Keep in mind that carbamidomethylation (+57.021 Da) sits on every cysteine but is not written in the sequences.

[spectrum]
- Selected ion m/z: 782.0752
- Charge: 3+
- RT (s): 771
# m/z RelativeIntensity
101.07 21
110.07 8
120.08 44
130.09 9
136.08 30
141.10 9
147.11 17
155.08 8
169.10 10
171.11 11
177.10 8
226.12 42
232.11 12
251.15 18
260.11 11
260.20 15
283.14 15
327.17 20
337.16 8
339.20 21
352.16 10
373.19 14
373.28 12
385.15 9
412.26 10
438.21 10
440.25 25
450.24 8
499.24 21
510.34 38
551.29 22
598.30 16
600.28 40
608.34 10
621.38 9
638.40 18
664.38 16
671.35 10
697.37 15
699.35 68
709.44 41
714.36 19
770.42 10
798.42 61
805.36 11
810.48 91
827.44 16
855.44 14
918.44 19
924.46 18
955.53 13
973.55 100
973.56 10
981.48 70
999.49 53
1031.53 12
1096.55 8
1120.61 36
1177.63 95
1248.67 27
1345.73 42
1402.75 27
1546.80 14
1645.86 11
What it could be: {"TPQICVVGSGPAGFYTAQHLLK": 0.70, "PTQICVVGSGPAGFYTAQHLLK": 0.30}
The peaks leave doubt about the order of one residue pair.
Neutral mass: 2343.204 Da
Labelled peaks under the best match: 101.07 -> imm. Q; 110.07 -> imm. H; 120.08 -> imm. F; 130.09 -> y(1)-NH3; 136.08 -> imm. Y; 141.10 -> int PA-CO; 147.11 -> y(1); 155.08 -> int GP; 169.10 -> int PA; 171.11 -> a(2); 226.12 -> int PQ; 232.11 -> int CV-CO; 251.15 -> int HL; 260.11 -> int CV; 260.20 -> y(2); 283.14 -> int GPAG; 327.17 -> b(3); 337.16 -> int AQH; 339.20 -> int PQI; 373.19 -> int ICV; 373.28 -> y(3); 412.26 -> a(4); 438.21 -> int TAQH; 440.25 -> b(4); 450.24 -> int AQHL; 499.24 -> int PQIC; 510.34 -> y(4); 598.30 -> int PQICV; 600.28 -> b(5); 621.38 -> y(5)-NH3; 638.40 -> y(5); 671.35 -> a(6); 697.37 -> int PQICVV; 699.35 -> b(6); 709.44 -> y(6); 770.42 -> a(7); 798.42 -> b(7); 810.48 -> y(7); 827.44 -> a(8); 855.44 -> b(8); 924.46 -> b(9)-H2O; 955.53 -> y(8)-H2O; 973.55 -> y(8); 981.48 -> b(10)-H2O; 999.49 -> b(10); 1096.55 -> b(11); 1120.61 -> y(9); 1177.63 -> y(10); 1248.67 -> y(11); 1345.73 -> y(12); 1402.75 -> y(13); 1546.80 -> y(15); 1645.86 -> y(16)

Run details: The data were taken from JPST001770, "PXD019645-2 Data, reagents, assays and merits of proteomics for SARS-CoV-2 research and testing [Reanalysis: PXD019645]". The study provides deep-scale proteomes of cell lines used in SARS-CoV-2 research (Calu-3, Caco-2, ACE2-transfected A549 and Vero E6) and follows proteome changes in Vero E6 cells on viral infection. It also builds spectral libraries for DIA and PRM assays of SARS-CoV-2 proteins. The protein sample was treated with trypsin for digestion. MS used: Orbitrap Fusion Lumos.